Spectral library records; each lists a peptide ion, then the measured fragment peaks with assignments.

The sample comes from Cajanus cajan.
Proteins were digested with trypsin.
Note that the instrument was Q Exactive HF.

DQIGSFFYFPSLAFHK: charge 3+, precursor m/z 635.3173
* 133.061		61
* 136.076		43 [immonium Y]
* 147.113		8 [y1]
* 156.077		5
* 184.072		9
* 207.112		6
* 209.055		5
* 223.429		9
* 223.445		49
* 223.458		14
* 223.468		14
* 223.477		9
* 223.487		6
* 226.083		9 [b2-H2O]
* 227.066		30 [b2-NH3]
* 244.093		86 [b2]
* 258.144		7 [IGS internal]
* 266.161		19 [y2-H2O]
* 267.149		10 [FF-CO internal]
* 274.118		34 [GSF-H2O internal]
* 283.144		10
* 284.172		19 [y2]
* 285.135		7 [FH internal]
* 292.130		6 [GSF internal]
* 295.145		7 [FF internal]
* 369.212		6 [PSLA internal]
* 400.227		17 [y7^2+]
* 431.240		18 [y3]
* 502.276		9 [y4]
* 615.364		6 [y5]
* 653.336		14 [PSLAFH internal]
* 702.393		9 [y6]
* 799.446		100 [y7]
* 946.511		34 [y8]
* 1109.577		21 [y9]
Estimated confidence: 99%

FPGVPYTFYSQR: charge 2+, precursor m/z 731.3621
* 130.065		1
* 136.076		4 [immonium Y]
* 155.081		18 [PG internal]
* 171.149		1
* 175.119		5 [y1]
* 185.164		1
* 200.139		1
* 201.123		1
* 211.143		1
* 212.103		2
* 217.133		8 [a2]
* 226.155		8
* 233.128		4 [PY-CO internal]
* 245.128		10 [b2]
* 254.150		13 [PGV internal]
* 255.109		1
* 261.123		3 [PY internal]
* 273.119		1
* 284.139		2 [b3-H2O]
* 286.153		1 [y2-NH3]
* 302.150		27 [b3]
* 314.171		1
* 325.187		6
* 344.160		3 [PYT-H2O internal]
* 354.176		1
* 362.170		3 [PYT internal]
* 373.223		23 [a4]
* 401.218		5 [b4]
* 410.277		1
* 438.270		1
* 509.238		1 [PYTF internal]
* 529.332		3
* 534.250		1
* 553.273		1 [y4]
* 633.317		1
* 700.340		3 [y5]
* 781.805		1
* 801.388		9 [y6]
* 867.532		1
* 879.445		1
* 924.552		5
* 964.450		7 [y7]
* 992.537		3
* 1001.471		1
* 1017.476		1
* 1043.491		4 [y8-H2O]
* 1044.481		3 [y8-NH3]
* 1061.504		100 [y8]
* 1091.605		3
* 1217.597		10 [y10]
* 1314.642		1 [y11]
Estimated confidence: 99%

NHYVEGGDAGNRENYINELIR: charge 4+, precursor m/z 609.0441
* 136.076		37 [immonium Y]
* 158.093		4 [y1-NH3]
* 175.119		20 [y1]
* 199.181		3
* 216.098		3 [EN-CO internal]
* 222.052		13
* 224.115		3 [a2]
* 226.082		3 [EN-H2O internal]
* 230.077		4 [GGD internal]
* 235.083		27 [b2-NH3]
* 243.134		3 [EL internal]
* 243.627		3
* 244.093		9 [EN internal]
* 252.109		56 [b2]
* 271.176		5 [y2-NH3]
* 288.203		11 [y2]
* 301.129		3 [HY internal]
* 341.109		3
* 357.177		9 [INE internal]
* 384.260		4 [y3-NH3]
* 397.162		5 [b3-H2O]
* 398.145		10 [b3-NH3]
* 401.287		18 [y3]
* 415.172		42 [b3]
* 497.211		5 [b4-NH3]
* 514.240		22 [b4]
* 530.330		15 [y4]
* 571.257		6
* 627.346		13 [y5-NH3]
* 642.297		6
* 643.284		12 [b5]
* 644.372		100 [y5]
* 655.343		8
* 700.305		9 [b6]
* 706.325		3
* 717.379		4 [y11^2+]
* 731.292		3
* 737.376		6 [y12-NH3^2+]
* 740.303		6 [b7-NH3]
* 745.889		30 [y12^2+]
* 748.815		9 [b14-NH3^2+]
* 757.326		35 [b7]
* 757.456		17 [y6]
* 772.897		4 [y13-NH3^2+]
* 777.363		5
* 781.407		18 [y13^2+]
* 805.357		5
* 816.349		3
* 824.854		4
* 830.345		3 [b15-NH3^2+]
* 838.845		6
* 838.925		4 [y14^2+]
* 839.441		4
* 871.366		7
* 872.354		15 [b8]
* 895.944		5 [y16^2+]
* 1000.408		6 [b10]
* 1034.430		4
* 1099.477		7
* 1135.479		4
* 1234.546		7
* 1262.538		14
* 1397.612		6
* 1425.603		4
Estimated confidence: 99%